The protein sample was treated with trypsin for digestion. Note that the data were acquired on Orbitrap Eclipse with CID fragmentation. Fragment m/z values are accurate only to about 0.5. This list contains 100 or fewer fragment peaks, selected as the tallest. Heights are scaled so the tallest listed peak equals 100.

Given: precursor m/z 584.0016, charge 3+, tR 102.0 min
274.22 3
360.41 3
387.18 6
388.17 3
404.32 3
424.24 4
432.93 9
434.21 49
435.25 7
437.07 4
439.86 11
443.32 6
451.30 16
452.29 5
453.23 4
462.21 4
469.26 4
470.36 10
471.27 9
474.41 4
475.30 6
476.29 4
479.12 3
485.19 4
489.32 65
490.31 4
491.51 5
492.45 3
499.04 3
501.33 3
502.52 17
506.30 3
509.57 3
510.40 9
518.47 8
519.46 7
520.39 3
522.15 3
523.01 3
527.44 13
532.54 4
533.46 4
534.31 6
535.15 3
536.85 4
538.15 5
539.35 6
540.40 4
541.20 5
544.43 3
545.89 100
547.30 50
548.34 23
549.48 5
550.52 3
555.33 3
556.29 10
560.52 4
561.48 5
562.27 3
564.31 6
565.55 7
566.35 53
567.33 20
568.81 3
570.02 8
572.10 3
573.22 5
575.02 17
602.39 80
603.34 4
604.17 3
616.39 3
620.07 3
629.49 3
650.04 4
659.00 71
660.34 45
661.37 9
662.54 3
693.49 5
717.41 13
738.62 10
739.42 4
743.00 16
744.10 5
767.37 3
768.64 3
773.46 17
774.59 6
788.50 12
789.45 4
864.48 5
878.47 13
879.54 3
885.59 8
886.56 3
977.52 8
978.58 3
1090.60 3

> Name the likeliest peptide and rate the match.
{"[+304.2071]-VDPFDVLILC[+57.0215]VR": 0.99}

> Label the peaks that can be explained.
274.22 y2, 387.18 y6^2, 404.32 b1, 434.21 y3, 435.25 y3 M+1, 439.86 b5^2, 489.32 b6^2, 501.33 b2-H2O, 545.89 b7^2, 547.30 y4, 548.34 y4 M+1, 602.39 b8^2, 659.00 b9^2, 660.34 y5, 661.37 y5 M+1, 773.46 y6, 774.59 y6 M+1, 788.50 b11^2, 878.47 b5, 879.54 b5 M+1, 977.52 b6, 978.58 b6 M+1, 1090.60 b7

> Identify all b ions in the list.
b1, b5, b6, b7, b8, b9 and b11.

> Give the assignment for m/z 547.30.
m/z 547.30 is due to y4, that is, the last 4 residues (LCVR), charge 1+.